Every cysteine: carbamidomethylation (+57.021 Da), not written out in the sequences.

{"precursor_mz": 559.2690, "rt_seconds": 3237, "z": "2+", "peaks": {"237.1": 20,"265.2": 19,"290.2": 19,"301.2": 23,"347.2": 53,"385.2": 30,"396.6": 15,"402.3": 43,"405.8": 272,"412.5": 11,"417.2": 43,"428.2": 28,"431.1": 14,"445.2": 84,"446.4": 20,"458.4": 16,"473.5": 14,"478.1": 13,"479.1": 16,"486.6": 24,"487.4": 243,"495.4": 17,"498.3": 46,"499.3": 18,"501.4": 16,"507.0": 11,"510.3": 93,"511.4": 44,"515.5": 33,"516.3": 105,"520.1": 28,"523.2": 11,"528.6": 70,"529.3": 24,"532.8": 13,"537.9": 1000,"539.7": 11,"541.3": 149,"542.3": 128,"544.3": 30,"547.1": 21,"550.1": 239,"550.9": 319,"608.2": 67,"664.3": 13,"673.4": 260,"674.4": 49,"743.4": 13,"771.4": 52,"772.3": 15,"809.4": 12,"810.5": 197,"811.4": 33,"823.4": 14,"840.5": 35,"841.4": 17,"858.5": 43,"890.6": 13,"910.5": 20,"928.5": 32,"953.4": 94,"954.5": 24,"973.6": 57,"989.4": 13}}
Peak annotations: {"405.8": "y6^2+", "673.4": "y5", "487.4": "y7^2+", "550.1": "parent-18^2+", "810.5": "y6", "953.4": "b7-18", "510.3": "y4", "445.2": "b3", "608.2": "b4", "973.6": "y7", "347.2": "y3", "771.4": "b5", "674.4": "y5 iso1", "417.2": "a3", "840.5": "b6-18", "811.4": "y6 iso1", "428.2": "b3-17", "954.5": "b7-18 iso1", "446.4": "b3 iso1", "841.4": "b6-18 iso1", "772.3": "b5 iso1"}
Suggested sequence: (carb)-TYHYYSLK
How sure: fairly high
Close rivals: nothing close
Modifications: carbamylation on the N-terminus; Monoisotopic mass: 1116.5240 Da; Explained intensity: 44%; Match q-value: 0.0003; Protein: Aconitate hydratase A (citB, P09339); Protein positions: 25-32; Neutral mass: 1116.523 Da

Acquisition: The biological material was derived from Bacillus subtilis subsp. subtilis str. 168. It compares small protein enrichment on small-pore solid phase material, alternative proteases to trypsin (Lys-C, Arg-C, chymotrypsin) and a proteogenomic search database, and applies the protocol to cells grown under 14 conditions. Experimental condition: strain: 168 trp+; material: cells; extract: Lys-C digest; method: LTQ Orbitrap Elite, CID. Proteolytic enzyme: trypsin. Precursor fragmentation: CID. Fragment tolerance: 0.5 m/z.